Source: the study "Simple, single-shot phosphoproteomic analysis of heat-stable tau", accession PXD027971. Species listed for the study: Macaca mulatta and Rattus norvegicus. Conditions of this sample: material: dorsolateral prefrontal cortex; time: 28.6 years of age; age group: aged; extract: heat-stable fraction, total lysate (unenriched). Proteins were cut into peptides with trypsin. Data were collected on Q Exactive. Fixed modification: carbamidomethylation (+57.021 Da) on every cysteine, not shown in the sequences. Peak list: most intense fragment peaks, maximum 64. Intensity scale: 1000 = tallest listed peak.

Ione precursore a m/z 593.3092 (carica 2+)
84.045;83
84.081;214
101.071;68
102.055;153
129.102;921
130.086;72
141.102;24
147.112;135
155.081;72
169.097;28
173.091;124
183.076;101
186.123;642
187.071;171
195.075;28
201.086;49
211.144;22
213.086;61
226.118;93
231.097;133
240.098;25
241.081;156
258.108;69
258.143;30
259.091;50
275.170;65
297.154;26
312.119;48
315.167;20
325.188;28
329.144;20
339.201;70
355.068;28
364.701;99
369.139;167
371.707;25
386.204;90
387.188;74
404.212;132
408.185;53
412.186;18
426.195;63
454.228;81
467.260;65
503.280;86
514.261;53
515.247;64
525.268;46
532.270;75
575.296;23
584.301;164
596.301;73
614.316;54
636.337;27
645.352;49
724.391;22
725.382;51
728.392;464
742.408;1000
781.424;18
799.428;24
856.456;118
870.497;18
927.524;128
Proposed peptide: EEGKPLQQEK (confident, 99%)
Mods: none
Chemical formula: C50H84N14O19
Calculated monoisotopic mass: 1184.6037 Da
Error: +0.1 ppm
Explained intensity: 59%
Bond coverage: 7 of 9
Measured neutral mass: 1184.604 Da
Assignments: 84.045 imm. E-H2O; 84.081 imm. K-NH3; 101.071 imm. Q; 102.055 a1; 129.102 y1-H2O; 130.086 y1-NH3; 147.112 y1; 231.097 a2; 241.081 b2-H2O; 258.143 y2-H2O; 259.091 b2; 297.154 EGK-H2O internal; 315.167 EGK internal; 339.201 PLQ internal; 371.707 y6^2; 386.204 y3-H2O; 387.188 y3-NH3; 404.212 y3; 426.195 b4-H2O; 467.260 PLQQ internal; 514.261 y4-H2O; 515.247 y4-NH3; 532.270 y4; 584.301 p-H2O^2; 596.301 PLQQE internal; 636.337 b6-H2O; 645.352 y5; 724.391 y6-H2O; 725.382 y6-NH3; 742.408 y6; 870.497 y7; 927.524 y8